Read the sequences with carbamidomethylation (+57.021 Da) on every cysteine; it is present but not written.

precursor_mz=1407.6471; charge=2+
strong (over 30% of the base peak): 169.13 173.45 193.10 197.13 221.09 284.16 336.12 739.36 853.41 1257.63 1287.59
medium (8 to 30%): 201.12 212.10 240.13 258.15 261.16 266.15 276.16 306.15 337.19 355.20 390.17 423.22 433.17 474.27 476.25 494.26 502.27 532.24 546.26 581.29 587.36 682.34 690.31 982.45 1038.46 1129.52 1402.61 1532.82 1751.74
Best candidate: GYDLPVSAFLGYEDGTFENGTSAFEK
Estimated probability: 98%
Modifications: none
Calculated mass: 2813.2708 Da
Error: +3.1 ppm
Matched intensity: 69%
Backbone bonds with an ion: 15 of 25
Measured neutral mass: 2813.280 Da
Order taken from the database: G1-Y2, L4-P5, V6-L10, G11-E13, G15-T16, E25-K26
What each peak is: {"169.13": "internal PV-CO", "193.10": "a2", "197.13": "internal PV", "221.09": "b2", "258.15": "y2-H2O", "261.16": "internal FL", "266.15": "internal PVS-H2O", "276.16": "y2", "284.16": "internal PVS", "306.15": "internal SAF", "336.12": "b3", "355.20": "internal PVSA", "423.22": "y3", "476.25": "y4-H2O", "494.26": "y4", "502.27": "internal PVSAF", "546.26": "b5", "581.29": "y5", "682.34": "y6", "739.36": "y7", "853.41": "y8", "982.45": "y9", "1129.52": "y10", "1287.59": "y12", "1402.61": "y13", "1751.74": "y16"}

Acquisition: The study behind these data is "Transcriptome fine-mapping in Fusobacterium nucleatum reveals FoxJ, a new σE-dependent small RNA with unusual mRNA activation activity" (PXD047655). Sample origin: Fusobacterium nucleatum subsp. nucleatum ATCC 23726. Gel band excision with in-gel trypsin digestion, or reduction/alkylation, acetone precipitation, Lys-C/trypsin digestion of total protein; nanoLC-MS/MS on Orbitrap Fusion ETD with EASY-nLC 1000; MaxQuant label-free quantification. The protein sample was treated with trypsin for digestion. MS instrument: Orbitrap Fusion | fragmentation: HCD.